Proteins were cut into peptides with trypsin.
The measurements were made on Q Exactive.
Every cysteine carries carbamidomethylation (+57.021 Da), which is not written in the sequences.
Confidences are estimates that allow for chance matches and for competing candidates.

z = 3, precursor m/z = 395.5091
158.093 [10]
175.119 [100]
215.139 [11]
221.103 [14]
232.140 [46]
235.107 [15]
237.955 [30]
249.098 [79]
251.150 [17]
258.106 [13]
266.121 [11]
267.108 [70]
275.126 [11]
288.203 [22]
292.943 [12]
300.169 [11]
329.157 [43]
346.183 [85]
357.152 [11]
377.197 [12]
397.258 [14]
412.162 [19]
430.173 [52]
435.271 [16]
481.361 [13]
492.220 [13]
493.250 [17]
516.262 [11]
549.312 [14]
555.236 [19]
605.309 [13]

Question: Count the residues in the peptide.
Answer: It has 9 residues.

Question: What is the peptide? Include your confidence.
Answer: EHYFDFNGR
Confidence: 99%

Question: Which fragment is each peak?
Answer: y(1)-NH3+ (158.093), y(1)+ (175.119), y(2)+ (232.140), b(2)-H2O+ (249.098), b(2)+ (267.108), y(3)-NH3+ (329.157), y(3)+ (346.183), b(3)-H2O+ (412.162), b(3)+ (430.173), y(4)+ (493.250)

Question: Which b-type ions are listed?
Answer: b2 and b3.

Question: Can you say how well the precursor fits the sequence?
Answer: Referenced to the computed m/z of 395.5088, the error is +0.7 ppm.